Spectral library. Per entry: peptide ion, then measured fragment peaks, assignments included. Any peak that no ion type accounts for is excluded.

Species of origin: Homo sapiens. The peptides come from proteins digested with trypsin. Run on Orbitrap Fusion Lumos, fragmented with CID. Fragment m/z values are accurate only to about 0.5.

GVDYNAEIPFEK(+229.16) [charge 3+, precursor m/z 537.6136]
375.5:100% b7²⁺ or y4²⁺
376.3:13% y1
377.2:3% y1 13C
432.1:32% b8²⁺ or y5²⁺
496.7:10% y6²⁺
505.4:12% y2
506.3:4% y2 13C
620.3:4% b6
652.4:4% y3
749.4:16% y4
862.4:15% b8
Confidence: almost certain, 99%